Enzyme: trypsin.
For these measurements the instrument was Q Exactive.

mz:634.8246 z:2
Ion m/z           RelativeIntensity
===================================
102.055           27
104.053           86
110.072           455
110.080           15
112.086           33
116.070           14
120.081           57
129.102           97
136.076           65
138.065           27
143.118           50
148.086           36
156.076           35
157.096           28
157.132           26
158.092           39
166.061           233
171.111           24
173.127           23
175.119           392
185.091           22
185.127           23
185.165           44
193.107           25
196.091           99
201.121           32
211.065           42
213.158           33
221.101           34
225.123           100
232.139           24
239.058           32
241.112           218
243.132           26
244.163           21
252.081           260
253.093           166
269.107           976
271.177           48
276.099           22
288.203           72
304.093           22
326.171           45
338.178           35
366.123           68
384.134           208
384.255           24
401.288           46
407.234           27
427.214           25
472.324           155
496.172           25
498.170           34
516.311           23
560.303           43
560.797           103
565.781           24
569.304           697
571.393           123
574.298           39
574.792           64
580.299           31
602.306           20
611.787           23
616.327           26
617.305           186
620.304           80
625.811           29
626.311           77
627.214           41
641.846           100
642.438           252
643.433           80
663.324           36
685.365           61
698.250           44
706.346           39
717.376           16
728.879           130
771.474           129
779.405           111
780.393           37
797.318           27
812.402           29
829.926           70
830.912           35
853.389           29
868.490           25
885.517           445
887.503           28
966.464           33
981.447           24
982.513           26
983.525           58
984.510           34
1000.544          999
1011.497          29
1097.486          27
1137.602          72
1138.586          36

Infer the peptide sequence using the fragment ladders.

Precursor m/z = 634.8246, charge = 2+, neutral mass = 1267.635 Da.

y-ion series, C-terminus onward, starting at 19.018 (water plus a proton):
y1 175.119: +156.101 = R
y2 288.203: +113.084 = L/I
y3 401.288: +113.085 = L/I
y4 472.324: +71.036 = A
y5 571.393: +99.069 = V
y7 771.474: +200.081 = maybe A + E; order not shown
y8 885.517: +114.043 = N
y9 1000.544: +115.027 = D
y10 1137.602: +137.058 = H
The last y ion falls 131.04 short of MH+, which corresponds to M

The b series goes from the N-terminus, and its starting value is a proton (1.007):
b2 269.107: +268.100 = maybe H + M; order not shown
b3 384.134: +115.027 = D
b5 627.214: +243.080 = maybe D + Q, or E + N; order not shown
b6 698.250: +71.036 = A
b7 797.318: +99.068 = V
b9 981.447: +184.129 = maybe A + L/I; order not shown
Going from the last b ion to the whole peptide (MH+ minus water): 269.18 = maybe L/I + R; order not shown

b 627.214 plus y 771.474 differs from the neutral mass plus two protons by 129.04 = E

Matched to MHDNEAVALLR, 1267.634 Da calc. These steps cannot tell L from I.

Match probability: 99%
Matched peaks:
102.055 imm E
104.053 imm M
110.072 imm H
112.086 imm R-NH3
157.132 int AL-CO
158.092 y1-NH3
175.119 y1
185.127 int AL
241.112 a2
253.093 int HD
269.107 b2
271.177 y2-NH3
288.203 y2
366.123 b3-H2O
384.134 b3
401.288 y3
472.324 y4
560.303 y10-H2O^2
560.797 y10-NH3^2
569.304 y10^2
571.393 y5
626.311 precursor-NH3^2
627.214 b5
698.250 b6
771.474 y7
797.318 b7
868.490 y8-NH3
885.517 y8
981.447 b9
983.525 y9-NH3
1000.544 y9
1137.602 y10